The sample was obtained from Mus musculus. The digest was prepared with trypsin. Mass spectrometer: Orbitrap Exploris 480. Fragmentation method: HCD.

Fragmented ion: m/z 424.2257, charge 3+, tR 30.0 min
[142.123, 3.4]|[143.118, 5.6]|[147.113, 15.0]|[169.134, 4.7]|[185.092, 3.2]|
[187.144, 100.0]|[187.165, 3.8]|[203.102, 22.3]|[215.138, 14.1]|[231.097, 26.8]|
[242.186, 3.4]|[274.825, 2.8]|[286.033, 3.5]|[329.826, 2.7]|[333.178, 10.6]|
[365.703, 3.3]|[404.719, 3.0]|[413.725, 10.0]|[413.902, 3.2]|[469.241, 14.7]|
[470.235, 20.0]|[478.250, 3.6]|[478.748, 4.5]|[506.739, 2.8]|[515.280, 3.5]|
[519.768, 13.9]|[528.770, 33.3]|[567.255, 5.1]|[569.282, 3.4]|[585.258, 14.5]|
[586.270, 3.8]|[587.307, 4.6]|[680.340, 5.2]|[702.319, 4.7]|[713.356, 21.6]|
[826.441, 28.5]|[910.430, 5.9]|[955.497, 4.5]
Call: TLTELKDHGEK
Est. probability: 0.99
Calculated monoisotopic mass: 1269.6565 Da | Intensity explained: 83% | Backbone bonds with an ion: 8 of 10 | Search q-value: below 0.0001 | Organism: Mus musculus | Stretches of unproven order: T1-L2, G9-E10
Ion assignments:
147.113  y1 +K
333.178  y3 +GE
470.235  y4 +H
585.258  y5 +D
713.356  y6 +K
826.441  y7 +L
413.725  y7++
955.497  y8 +E
478.250  y8++
528.770  y9++ +T
215.138  b2 +TL
567.255  y5-H2O
404.719  y7-H2O++
469.241  y8-H2O++
519.768  y9-H2O++
187.144  a2
203.102  int. TE-CO
231.097  int. TE
242.186  int. LK